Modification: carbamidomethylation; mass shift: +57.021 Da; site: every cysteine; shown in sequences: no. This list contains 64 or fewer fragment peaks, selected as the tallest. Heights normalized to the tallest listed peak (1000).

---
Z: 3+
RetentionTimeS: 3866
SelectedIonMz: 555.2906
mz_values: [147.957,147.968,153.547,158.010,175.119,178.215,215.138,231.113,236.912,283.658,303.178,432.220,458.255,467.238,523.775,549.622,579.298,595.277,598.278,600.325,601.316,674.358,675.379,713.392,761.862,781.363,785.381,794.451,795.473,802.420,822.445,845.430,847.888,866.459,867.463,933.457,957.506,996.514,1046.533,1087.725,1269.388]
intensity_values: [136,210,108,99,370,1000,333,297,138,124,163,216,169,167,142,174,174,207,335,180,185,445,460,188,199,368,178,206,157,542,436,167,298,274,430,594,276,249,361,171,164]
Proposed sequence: QFLTQLMQK[GG]EQR, 99%
Molecular formula: C71H118N22O22S
Precursor mass error: -0.7 ppm
Matched intensity: 29%
Bond coverage: 7 of 11
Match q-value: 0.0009
Protein: Splicing factor 3A subunit 1 (SF3A1, Q15459)
Protein's organism: Homo sapiens
Observed mass: 1662.850 Da
Explained peaks:
* 175.119 = y1
* 303.178 = y2
* 432.220 = y3
* 674.358 = y4
* 802.420 = y5
* 933.457 = y6
* 1046.533 = y7
* 523.775 = y7++
* 713.392 = b6-H2O
* 845.430 = b7-NH3

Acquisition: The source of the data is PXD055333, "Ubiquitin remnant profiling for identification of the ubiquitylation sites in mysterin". Sample species: Homo sapiens. Experimental condition: strain: HEK293T; material: cells; genotype: mysterin RZ finger mutant (H4509A) overexpression; extract: K-ε-GG ubiquitin remnant peptide enrichment. The peptides result from digestion with trypsin. Fragment spectra were generated by HCD and measured on Orbitrap Fusion Lumos.